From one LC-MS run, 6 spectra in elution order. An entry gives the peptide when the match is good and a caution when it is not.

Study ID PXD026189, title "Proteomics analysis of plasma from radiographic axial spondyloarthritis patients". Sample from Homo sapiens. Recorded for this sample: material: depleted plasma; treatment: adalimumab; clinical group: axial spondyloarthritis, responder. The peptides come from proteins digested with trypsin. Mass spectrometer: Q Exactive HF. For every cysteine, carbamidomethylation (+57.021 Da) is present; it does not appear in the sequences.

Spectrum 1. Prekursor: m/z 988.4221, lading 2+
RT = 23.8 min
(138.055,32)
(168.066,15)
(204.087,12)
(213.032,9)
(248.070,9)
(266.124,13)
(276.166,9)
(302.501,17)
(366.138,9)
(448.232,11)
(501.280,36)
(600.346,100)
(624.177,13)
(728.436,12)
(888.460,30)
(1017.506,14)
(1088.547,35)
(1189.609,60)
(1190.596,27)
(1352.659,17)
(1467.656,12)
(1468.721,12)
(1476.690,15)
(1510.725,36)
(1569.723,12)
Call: SCCTDYTAECKPQVTR [99%]
Formula: C78H126N24O30S3 | Calculated monoisotopic mass: 1974.8234 Da | Error: +3.2 ppm
Annotated peaks:
(138.055,32) <?>
(168.066,15) <?>
(204.087,12) <?>
(213.032,9) <?>
(248.070,9) <b2>
(266.124,13) <?>
(276.166,9) <y2>
(302.501,17) <?>
(366.138,9) <?>
(448.232,11) <?>
(501.280,36) <?>
(600.346,100) <y5>
(624.177,13) <b5>
(728.436,12) <y6>
(888.460,30) <y7>
(1017.506,14) <y8>
(1088.547,35) <y9>
(1189.609,60) <y10>
(1190.596,27) <?>
(1352.659,17) <y11>
(1467.656,12) <?>
(1468.721,12) <?>
(1476.690,15) <?>
(1510.725,36) <?>
(1569.723,12) <?>

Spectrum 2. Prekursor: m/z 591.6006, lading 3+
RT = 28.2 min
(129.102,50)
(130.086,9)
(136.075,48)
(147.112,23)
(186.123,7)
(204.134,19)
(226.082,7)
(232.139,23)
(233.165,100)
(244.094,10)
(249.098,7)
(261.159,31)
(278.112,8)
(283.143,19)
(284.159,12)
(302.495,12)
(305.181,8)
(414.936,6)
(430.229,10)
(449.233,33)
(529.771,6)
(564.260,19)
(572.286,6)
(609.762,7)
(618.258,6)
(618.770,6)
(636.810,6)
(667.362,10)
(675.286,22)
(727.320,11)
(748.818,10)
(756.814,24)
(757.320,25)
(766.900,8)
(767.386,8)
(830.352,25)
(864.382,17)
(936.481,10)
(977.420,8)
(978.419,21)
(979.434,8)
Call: IFYNQ[Deamidated]QNHYDGSTGK [50%]; else IFYNQQ[Deamidated]NHYDGSTGK [30%]; else IFYN[Deamidated]QQNHYDGSTGK [15%]
Annotated peaks for the leading candidate:
(129.102,50) <y1-H2O>
(130.086,9) <y1-NH3>
(136.075,48) <Y immonium>
(147.112,23) <y1>
(186.123,7) <y2-H2O>
(204.134,19) <y2>
(226.082,7) <?>
(232.139,23) <?>
(233.165,100) <a2>
(244.094,10) <internal NQ[Deamidated]>
(249.098,7) <?>
(261.159,31) <b2>
(278.112,8) <internal YN>
(283.143,19) <?>
(284.159,12) <?>
(302.495,12) <?>
(305.181,8) <y3>
(414.936,6) <?>
(430.229,10) <?>
(449.233,33) <y5>
(529.771,6) <?>
(564.260,19) <y6>
(572.286,6) <?>
(609.762,7) <?>
(618.258,6) <?>
(618.770,6) <?>
(636.810,6) <?>
(667.362,10) <?>
(675.286,22) <y12^2>
(727.320,11) <y7>
(748.818,10) <?>
(756.814,24) <y13^2>
(757.320,25) <y13^2 isotope>
(766.900,8) <?>
(767.386,8) <?>
(830.352,25) <y14^2>
(864.382,17) <y8>
(936.481,10) <?>
(977.420,8) <?>
(978.419,21) <y9>
(979.434,8) <?>

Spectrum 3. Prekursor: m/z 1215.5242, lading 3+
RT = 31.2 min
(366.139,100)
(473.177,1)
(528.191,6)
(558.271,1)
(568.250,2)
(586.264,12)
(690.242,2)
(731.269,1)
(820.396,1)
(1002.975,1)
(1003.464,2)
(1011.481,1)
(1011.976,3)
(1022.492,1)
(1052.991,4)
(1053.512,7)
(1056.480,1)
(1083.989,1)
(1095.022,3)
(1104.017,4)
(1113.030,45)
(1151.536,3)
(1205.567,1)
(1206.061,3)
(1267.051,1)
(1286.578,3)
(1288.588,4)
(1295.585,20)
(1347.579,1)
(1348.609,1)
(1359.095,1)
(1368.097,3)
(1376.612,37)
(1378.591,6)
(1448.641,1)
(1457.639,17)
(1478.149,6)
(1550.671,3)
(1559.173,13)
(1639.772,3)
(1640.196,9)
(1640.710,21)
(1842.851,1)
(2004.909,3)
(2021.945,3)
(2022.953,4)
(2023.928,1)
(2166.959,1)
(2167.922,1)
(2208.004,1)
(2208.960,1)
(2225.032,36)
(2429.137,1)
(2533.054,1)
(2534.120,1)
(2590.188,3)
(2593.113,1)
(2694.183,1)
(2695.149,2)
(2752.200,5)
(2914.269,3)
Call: CYPRNPCQDPYILTPENRCVCPVSNAM[Oxidation]CR isolated at M+1 [25%]; else CYPRNPCQDPYILTPENRCVCPVSN[Deamidated]AM[Oxidation]CR [20%]; else CYPRN[Deamidated]PCQDPYILTPENRCVCPVSNAM[Oxidation]CR [5%]
Annotated peaks for the leading candidate:
(366.139,100) <?>
(473.177,1) <?>
(528.191,6) <?>
(558.271,1) <?>
(568.250,2) <?>
(586.264,12) <?>
(690.242,2) <?>
(731.269,1) <?>
(820.396,1) <?>
(1002.975,1) <?>
(1003.464,2) <?>
(1011.481,1) <?>
(1011.976,3) <?>
(1022.492,1) <?>
(1052.991,4) <?>
(1053.512,7) <?>
(1056.480,1) <?>
(1083.989,1) <?>
(1095.022,3) <?>
(1104.017,4) <?>
(1113.030,45) <?>
(1151.536,3) <?>
(1205.567,1) <?>
(1206.061,3) <?>
(1267.051,1) <?>
(1286.578,3) <?>
(1288.588,4) <?>
(1295.585,20) <?>
(1347.579,1) <b21^2>
(1348.609,1) <y22^2>
(1359.095,1) <?>
(1368.097,3) <?>
(1376.612,37) <?>
(1378.591,6) <?>
(1448.641,1) <?>
(1457.639,17) <?>
(1478.149,6) <?>
(1550.671,3) <?>
(1559.173,13) <?>
(1639.772,3) <?>
(1640.196,9) <?>
(1640.710,21) <?>
(1842.851,1) <?>
(2004.909,3) <b16>
(2021.945,3) <?>
(2022.953,4) <?>
(2023.928,1) <?>
(2166.959,1) <?>
(2167.922,1) <?>
(2208.004,1) <?>
(2208.960,1) <?>
(2225.032,36) <?>
(2429.137,1) <?>
(2533.054,1) <?>
(2534.120,1) <b20>
(2590.188,3) <?>
(2593.113,1) <?>
(2694.183,1) <b21>
(2695.149,2) <?>
(2752.200,5) <?>
(2914.269,3) <?>

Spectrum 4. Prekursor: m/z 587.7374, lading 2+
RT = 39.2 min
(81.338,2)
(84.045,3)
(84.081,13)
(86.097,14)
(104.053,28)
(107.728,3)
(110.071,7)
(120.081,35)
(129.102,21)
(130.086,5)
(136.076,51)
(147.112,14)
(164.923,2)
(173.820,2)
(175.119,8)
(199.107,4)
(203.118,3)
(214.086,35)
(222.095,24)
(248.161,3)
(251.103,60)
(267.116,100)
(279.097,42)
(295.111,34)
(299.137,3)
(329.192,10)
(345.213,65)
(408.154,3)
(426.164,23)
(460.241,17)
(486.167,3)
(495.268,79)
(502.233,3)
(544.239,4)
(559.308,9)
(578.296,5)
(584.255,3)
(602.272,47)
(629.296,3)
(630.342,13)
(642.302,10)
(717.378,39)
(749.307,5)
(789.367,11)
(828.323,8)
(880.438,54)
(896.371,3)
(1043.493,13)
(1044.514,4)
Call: DYFM[Oxidation]P[Oxidation]CPGR [55%]; else DYFM[Oxidation]PCP[Oxidation]GR [20%]
Annotated peaks for the leading candidate:
(81.338,2) <?>
(84.045,3) <?>
(84.081,13) <?>
(86.097,14) <?>
(104.053,28) <M immonium>
(107.728,3) <?>
(110.071,7) <?>
(120.081,35) <F immonium>
(129.102,21) <?>
(130.086,5) <?>
(136.076,51) <Y immonium>
(147.112,14) <?>
(164.923,2) <?>
(173.820,2) <?>
(175.119,8) <y1>
(199.107,4) <?>
(203.118,3) <?>
(214.086,35) <?>
(222.095,24) <?>
(248.161,3) <?>
(251.103,60) <a2>
(267.116,100) <?>
(279.097,42) <b2>
(295.111,34) <?>
(299.137,3) <?>
(329.192,10) <y3>
(345.213,65) <?>
(408.154,3) <b3-H2O>
(426.164,23) <b3>
(460.241,17) <?>
(486.167,3) <?>
(495.268,79) <?>
(502.233,3) <?>
(544.239,4) <?>
(559.308,9) <?>
(578.296,5) <?>
(584.255,3) <?>
(602.272,47) <y5>
(629.296,3) <?>
(630.342,13) <?>
(642.302,10) <?>
(717.378,39) <?>
(749.307,5) <y6>
(789.367,11) <?>
(828.323,8) <?>
(880.438,54) <?>
(896.371,3) <y7>
(1043.493,13) <?>
(1044.514,4) <?>

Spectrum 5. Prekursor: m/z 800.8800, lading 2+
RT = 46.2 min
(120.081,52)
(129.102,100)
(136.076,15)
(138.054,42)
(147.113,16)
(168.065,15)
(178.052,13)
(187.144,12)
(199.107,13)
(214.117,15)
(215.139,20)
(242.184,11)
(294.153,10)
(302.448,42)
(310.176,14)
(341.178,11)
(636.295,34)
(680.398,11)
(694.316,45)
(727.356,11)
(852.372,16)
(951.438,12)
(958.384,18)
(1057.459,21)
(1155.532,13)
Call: LTGSSGFVTDGPGN[Deamidated]YK [85%]
Formula: C70H105N17O26 | Calculated monoisotopic mass: 1599.7417 Da | Error: +2.4 ppm
Annotated peaks:
(120.081,52) <F immonium>
(129.102,100) <y1-H2O>
(136.076,15) <Y immonium>
(138.054,42) <?>
(147.113,16) <y1>
(168.065,15) <?>
(178.052,13) <?>
(187.144,12) <a2>
(199.107,13) <?>
(214.117,15) <?>
(215.139,20) <b2>
(242.184,11) <?>
(294.153,10) <?>
(302.448,42) <?>
(310.176,14) <y2>
(341.178,11) <b4-H2O>
(636.295,34) <y6>
(680.398,11) <?>
(694.316,45) <?>
(727.356,11) <?>
(852.372,16) <y8>
(951.438,12) <y9>
(958.384,18) <?>
(1057.459,21) <?>
(1155.532,13) <y11>

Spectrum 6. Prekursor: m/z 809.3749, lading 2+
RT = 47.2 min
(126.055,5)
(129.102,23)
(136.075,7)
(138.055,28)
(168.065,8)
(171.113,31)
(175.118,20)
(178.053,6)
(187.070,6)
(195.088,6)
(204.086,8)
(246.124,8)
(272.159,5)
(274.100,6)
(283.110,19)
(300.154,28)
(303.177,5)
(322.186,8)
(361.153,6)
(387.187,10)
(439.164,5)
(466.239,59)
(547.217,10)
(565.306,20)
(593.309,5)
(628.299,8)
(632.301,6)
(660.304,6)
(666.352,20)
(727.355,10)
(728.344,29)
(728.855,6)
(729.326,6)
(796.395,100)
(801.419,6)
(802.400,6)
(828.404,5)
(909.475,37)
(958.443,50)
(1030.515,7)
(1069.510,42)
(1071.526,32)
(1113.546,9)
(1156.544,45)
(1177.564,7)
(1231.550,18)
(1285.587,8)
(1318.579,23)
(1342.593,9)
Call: Q[Deamidated]GISWSPEEIEDAR [55%]
Annotated peaks:
(126.055,5) <?>
(129.102,23) <?>
(136.075,7) <?>
(138.055,28) <?>
(168.065,8) <?>
(171.113,31) <?>
(175.118,20) <y1>
(178.053,6) <?>
(187.070,6) <b2>
(195.088,6) <?>
(204.086,8) <?>
(246.124,8) <?>
(272.159,5) <a3>
(274.100,6) <?>
(283.110,19) <?>
(300.154,28) <b3>
(303.177,5) <?>
(322.186,8) <?>
(361.153,6) <?>
(387.187,10) <b4>
(439.164,5) <?>
(466.239,59) <?>
(547.217,10) <?>
(565.306,20) <?>
(593.309,5) <?>
(628.299,8) <?>
(632.301,6) <a6>
(660.304,6) <b6>
(666.352,20) <?>
(727.355,10) <?>
(728.344,29) <?>
(728.855,6) <?>
(729.326,6) <?>
(796.395,100) <?>
(801.419,6) <?>
(802.400,6) <?>
(828.404,5) <?>
(909.475,37) <?>
(958.443,50) <y8>
(1030.515,7) <?>
(1069.510,42) <?>
(1071.526,32) <?>
(1113.546,9) <?>
(1156.544,45) <?>
(1177.564,7) <?>
(1231.550,18) <y10>
(1285.587,8) <?>
(1318.579,23) <y11>
(1342.593,9) <?>